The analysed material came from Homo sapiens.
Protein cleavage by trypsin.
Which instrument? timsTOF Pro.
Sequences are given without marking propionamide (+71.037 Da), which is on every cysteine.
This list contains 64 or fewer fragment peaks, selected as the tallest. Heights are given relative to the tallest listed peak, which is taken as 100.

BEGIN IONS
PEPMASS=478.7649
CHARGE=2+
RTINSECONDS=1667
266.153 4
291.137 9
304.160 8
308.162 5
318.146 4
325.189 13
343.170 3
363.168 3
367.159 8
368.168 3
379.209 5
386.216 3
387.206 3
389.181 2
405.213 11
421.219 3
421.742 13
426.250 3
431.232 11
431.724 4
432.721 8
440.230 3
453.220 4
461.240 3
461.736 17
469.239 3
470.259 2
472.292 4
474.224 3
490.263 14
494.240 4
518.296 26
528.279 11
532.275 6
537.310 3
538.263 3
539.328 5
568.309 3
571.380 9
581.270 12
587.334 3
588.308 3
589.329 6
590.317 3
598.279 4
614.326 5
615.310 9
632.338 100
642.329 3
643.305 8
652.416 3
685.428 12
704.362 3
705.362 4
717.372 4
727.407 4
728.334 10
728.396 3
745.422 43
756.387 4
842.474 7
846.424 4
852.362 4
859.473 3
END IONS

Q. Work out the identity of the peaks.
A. 304.160 [y2 +ER]; 405.213 [y3 +T]; 518.296 [y4 +L]; 632.338 [y5 +N]; 745.422 [y6 +I]; 842.474 [y7 +P]; 421.742 [y7^2]; 325.189 [b3 +NPI]; 614.326 [y5-18]; 615.310 [y5-17]; 727.407 [y6-18]; 728.396 [y6-17]; 308.162 [b3-17]; 421.219 [b4-18]

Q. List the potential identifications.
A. NPINLTER [99%]